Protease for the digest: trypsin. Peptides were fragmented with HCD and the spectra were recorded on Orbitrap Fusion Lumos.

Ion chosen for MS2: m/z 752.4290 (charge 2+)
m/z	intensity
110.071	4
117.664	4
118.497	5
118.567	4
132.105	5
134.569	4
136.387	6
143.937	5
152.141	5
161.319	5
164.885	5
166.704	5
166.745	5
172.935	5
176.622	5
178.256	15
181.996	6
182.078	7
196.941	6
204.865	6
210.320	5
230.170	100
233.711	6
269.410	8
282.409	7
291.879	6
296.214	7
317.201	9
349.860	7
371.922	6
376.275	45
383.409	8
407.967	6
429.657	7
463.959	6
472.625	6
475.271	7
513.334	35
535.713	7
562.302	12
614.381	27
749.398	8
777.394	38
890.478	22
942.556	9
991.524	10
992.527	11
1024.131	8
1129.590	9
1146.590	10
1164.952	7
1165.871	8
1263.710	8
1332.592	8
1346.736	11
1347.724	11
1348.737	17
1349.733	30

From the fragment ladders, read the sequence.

Neutral precursor mass: 1502.843 Da, from m/z 752.4290 at charge 2+.

The y-ion series, read from the C-terminus, with a start of 19.018 (water plus a proton):
y1 376.275: +357.257 = K(+229.16)
y2 513.334: +137.059 = H
y3 614.381: +101.047 = T
y? 942.556: +328.175 = a stretch that the mass alone does not identify
Subtracting the last y ion from MH+: 561.29 = a stretch that the mass alone does not identify

b ladder, read from the N-terminal end, beginning with a proton (1.007):
b1 317.201: +316.194 = S with the terminal +229.16
b3 475.271: +158.070 = perhaps A + S, or G + T (order unknown)
b4 562.302: +87.031 = S
b6 777.394: +215.092 = perhaps N + T, or Q + S (order unknown)
b7 890.478: +113.084 = L/I
b8 991.524: +101.046 = T
Going from the last b ion to the whole peptide (MH+ minus water): 494.32 = perhaps H + K(+229.16) (order unknown)

Partial sequence: [+229.1629]-S<gap 158.070>S<gap 215.092>LTHK[+229.1629]. Any L could be I.

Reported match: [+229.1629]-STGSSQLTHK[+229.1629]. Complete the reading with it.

TG accounts for the 158.070 gap (calc. 158.069).
SQ accounts for the 215.092 gap (calc. 215.091).
The peptide's calculated mass is 1502.846 Da.

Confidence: 99%
Fragment matches:
110.07 → H immonium
230.17 → intact tag
317.20 → b1
376.28 → y1
475.27 → b3
513.33 → y2
562.30 → b4
614.38 → y3
749.40 → a6
777.39 → b6
890.48 → b7
942.56 → y6
991.52 → b8
992.53 → b8 isotope